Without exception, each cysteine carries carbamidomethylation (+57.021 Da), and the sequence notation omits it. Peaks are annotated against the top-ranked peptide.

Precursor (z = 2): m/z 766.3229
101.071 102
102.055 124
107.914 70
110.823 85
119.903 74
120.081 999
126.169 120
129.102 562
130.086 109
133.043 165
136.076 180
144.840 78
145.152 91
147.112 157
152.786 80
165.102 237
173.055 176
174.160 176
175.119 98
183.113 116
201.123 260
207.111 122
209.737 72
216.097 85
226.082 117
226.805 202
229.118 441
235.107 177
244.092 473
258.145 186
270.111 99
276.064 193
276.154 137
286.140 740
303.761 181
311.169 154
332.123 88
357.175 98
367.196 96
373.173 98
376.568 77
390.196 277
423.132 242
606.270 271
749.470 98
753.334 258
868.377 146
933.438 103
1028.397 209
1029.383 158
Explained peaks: 147.112 y1+ | 276.154 y2+ | 390.196 y3+ | 606.270 y5+ | 753.334 y6+ | 868.377 y7+ | 1028.397 y8+ | 229.118 b2+ | 286.140 b3+ | 357.175 b4+ | 129.102 y1-H2O+ | 130.086 y1-NH3+ | 373.173 y3-NH3+ | 201.123 a2+ | 258.145 a3+ | 173.055 int DG | 207.111 int FS-CO | 216.097 int EN-CO | 226.082 int EN-H2O | 235.107 int FS | 244.092 int EN | 276.064 int CD | 423.132 int FCD | 102.055 imm(E) | 120.081 imm(F) | 133.043 imm(C(cam))
Rank 1: LDGAFCDFSENEK (0.99)
Mods: only the fixed ones
Formula: C65H94N16O25S
Theoretical neutral mass: 1530.6297 Da
Explained intensity: 71%
Bond coverage: 10 of 12
Protein: GH09623p (Dmel\CG6330, Q9VBA0)
Position in protein: 248-260
Taxon: Drosophila melanogaster
Stretches of unproven order: L1-D2, S9-E10

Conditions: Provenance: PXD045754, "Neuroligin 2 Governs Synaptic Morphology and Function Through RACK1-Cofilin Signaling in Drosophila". The material is from Drosophila melanogaster. Sample details: extract: affinity pull-down. The digest was prepared with trypsin. Recorded with HCD fragmentation (instrument: Q Exactive).